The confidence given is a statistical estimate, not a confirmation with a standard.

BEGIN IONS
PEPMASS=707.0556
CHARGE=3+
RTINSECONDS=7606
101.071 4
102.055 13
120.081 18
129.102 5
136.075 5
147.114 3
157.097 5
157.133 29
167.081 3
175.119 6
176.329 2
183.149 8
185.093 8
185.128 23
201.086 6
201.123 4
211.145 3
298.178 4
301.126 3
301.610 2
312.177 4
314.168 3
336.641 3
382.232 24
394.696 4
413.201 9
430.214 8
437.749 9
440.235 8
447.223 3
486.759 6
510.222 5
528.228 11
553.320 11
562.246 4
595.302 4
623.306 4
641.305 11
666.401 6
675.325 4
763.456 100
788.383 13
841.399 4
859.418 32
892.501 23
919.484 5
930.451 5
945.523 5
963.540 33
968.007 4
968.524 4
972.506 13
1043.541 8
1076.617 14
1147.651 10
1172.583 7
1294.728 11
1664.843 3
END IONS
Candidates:
* LAPSLDDIFALAEPILQHR, 99%
Mods: none
Formula: C97H155N25O28
Backbone bonds with an ion: 13 of 18
Neutral mass: 2118.145 Da
Order taken from the database: L1-A2, S4-I8
Interpreted peaks: 101.07 = immonium Q | 102.06 = immonium E | 120.08 = immonium F | 157.10 = internal PS-CO | 157.13 = a2 | 167.08 = internal PS-H2O | 175.12 = y1 | 183.15 = internal PI-CO | 185.09 = internal PS | 185.13 = b2 | 201.09 = internal AE | 201.12 = internal SL | 211.15 = internal PI | 298.18 = internal PSL | 312.18 = y2 | 314.17 = internal LAE | 382.23 = y6++ | 413.20 = internal PSLD | 437.75 = y7-H2O++ | 440.24 = y3 | 447.22 = internal DIFA | 528.23 = internal PSLDD | 553.32 = y4 | 666.40 = y5 | 763.46 = y6 | 892.50 = y7 | 919.48 = y16++ | 945.52 = y8-H2O | 963.54 = y8 | 968.01 = y17++ | 972.51 = b9 | 1043.54 = b10 | 1076.62 = y9 | 1147.65 = y10 | 1294.73 = y11

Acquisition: Digestion of the proteins employed trypsin. The mass spectrometer used was Orbitrap Exploris 480, with HCD as the fragmentation method.